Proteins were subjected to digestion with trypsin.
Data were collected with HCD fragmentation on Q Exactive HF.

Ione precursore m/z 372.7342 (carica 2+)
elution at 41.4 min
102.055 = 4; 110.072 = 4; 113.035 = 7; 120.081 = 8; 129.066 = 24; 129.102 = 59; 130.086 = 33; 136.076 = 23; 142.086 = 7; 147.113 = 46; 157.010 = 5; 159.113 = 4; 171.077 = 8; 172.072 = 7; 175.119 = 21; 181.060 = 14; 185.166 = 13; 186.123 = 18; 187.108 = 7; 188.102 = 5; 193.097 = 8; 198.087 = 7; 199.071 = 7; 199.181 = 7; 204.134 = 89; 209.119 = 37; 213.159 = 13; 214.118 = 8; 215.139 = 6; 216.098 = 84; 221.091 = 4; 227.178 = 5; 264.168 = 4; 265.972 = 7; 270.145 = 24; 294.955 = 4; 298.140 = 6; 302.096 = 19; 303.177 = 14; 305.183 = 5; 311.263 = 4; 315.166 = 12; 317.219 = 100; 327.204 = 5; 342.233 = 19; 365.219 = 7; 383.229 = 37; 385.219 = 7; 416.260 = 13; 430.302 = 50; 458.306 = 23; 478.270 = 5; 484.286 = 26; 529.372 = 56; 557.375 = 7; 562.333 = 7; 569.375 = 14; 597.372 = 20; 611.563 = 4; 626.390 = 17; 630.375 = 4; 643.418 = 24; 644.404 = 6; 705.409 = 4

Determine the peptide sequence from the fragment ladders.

Precursor (2+) at m/z 372.7342: neutral mass 743.454 Da.

For the y series, read from the C-terminus and start from water plus a proton (19.018):
y1 147.113: +128.095 = K
y2 204.134: +57.021 = G
y3 317.219: +113.085 = L/I
y4 430.302: +113.083 = L/I
y5 529.372: +99.070 = V
y6 643.418: +114.046 = N
Step from the last y ion to MH+: 101.04 = T

Stepping through the b ions from the N-terminus, beginning from a proton (1.007):
b2 216.098: +215.091 = a gap that may be N + T, or Q + S (this step gives no order)
b3 315.166: +99.068 = V

The peptide that matches is TNVILGK, with a calculated mass of 743.454 Da. Caveat: nothing in these steps tells L from I.

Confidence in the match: very high, 99%
Fragment matches: y1-H2O (129.102) | y1-NH3 (130.086) | y1 (147.113) | internal-VI-CO (185.166) | y2-H2O (186.123) | y2-NH3 (187.108) | a2 (188.102) | b2-H2O (198.087) | b2-NH3 (199.071) | internal-IL-CO (199.181) | y2 (204.134) | internal-VI (213.159) | internal-NV (214.118) | b2 (216.098) | internal-IL (227.178) | b3-NH3 (298.140) | b3 (315.166) | y3 (317.219) | internal-NVI (327.204) | y4 (430.302) | y5 (529.372) | y6-NH3 (626.390) | y6 (643.418)